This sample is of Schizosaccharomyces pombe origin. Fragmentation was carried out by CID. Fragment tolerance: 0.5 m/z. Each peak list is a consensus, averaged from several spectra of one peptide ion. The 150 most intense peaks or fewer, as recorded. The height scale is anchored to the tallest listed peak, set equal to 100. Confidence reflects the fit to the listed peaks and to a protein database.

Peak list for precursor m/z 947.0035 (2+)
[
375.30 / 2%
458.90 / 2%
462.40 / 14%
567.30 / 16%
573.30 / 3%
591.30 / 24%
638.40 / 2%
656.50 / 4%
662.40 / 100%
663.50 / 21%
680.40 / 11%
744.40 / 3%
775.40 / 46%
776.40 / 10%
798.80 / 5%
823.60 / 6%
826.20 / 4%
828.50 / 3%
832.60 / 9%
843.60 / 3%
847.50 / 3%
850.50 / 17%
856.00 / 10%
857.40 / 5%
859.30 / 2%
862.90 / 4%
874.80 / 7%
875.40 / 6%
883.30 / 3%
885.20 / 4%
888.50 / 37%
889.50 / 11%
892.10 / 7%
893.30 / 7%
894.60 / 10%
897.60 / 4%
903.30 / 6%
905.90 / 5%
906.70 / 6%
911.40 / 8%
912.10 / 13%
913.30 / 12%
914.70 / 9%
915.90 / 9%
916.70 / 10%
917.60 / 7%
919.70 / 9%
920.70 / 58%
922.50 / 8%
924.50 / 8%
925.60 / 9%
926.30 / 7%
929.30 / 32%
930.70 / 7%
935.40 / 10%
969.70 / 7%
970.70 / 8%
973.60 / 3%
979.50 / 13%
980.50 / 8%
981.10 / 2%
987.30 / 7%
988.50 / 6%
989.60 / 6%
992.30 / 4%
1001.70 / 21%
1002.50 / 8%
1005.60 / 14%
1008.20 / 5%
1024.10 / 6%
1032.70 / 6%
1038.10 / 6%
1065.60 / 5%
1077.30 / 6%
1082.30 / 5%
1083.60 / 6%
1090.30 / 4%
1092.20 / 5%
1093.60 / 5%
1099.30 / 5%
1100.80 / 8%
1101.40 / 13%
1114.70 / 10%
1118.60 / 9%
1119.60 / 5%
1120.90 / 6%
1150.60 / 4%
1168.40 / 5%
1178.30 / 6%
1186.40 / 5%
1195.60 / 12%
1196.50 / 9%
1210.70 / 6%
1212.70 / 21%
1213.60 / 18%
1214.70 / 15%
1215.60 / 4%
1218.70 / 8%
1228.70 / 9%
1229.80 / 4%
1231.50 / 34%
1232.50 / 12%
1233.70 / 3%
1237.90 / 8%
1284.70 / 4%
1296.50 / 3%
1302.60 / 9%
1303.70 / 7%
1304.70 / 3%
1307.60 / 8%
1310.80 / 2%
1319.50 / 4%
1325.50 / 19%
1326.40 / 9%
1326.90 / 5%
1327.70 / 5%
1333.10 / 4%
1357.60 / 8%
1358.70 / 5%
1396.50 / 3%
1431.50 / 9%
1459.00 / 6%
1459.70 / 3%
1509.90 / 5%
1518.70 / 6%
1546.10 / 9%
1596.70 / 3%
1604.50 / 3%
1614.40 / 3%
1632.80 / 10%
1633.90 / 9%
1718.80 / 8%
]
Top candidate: M(+15.99)LSSTENLLLIAESLSR
Conf.: 0.99
Calculated monoisotopic mass: 1891.9925 Da
Intensity explained: 38%
Protein: Uncharacterized protein C106.19 (SPBC106.19, Q10340)
Protein positions: 319-335
Taxon: Schizosaccharomyces pombe
Order not shown by the fragments: M1-L2, S4-T5, L15-S16
Identified fragments: 375.30 is y3; 462.40 is y4; 591.30 is y5; 662.40 is y6; 775.40 is y7; 888.50 is y8; 1001.70 is y9; 1114.70 is y10; 1228.70 is y11; 1357.60 is y12; 1546.10 is y14; 1632.80 is y15; 1005.60 is b9; 1118.60 is b10; 1231.50 is b11; 1302.60 is b12; 1518.70 is b14; 1718.80 is b16; 573.30 is y5-H2O; 1210.70 is y11-H2O; 875.40 is b8-NH3; 1284.70 is b12-H2O; 663.50 is y6 isotope; 776.40 is y7 isotope; 889.50 is y8 isotope; 1119.60 is b10 isotope; 1229.80 is y11 isotope; 1232.50 is b11 isotope; 1303.70 is b12 isotope; 1358.70 is y12 isotope; 1633.90 is y15 isotope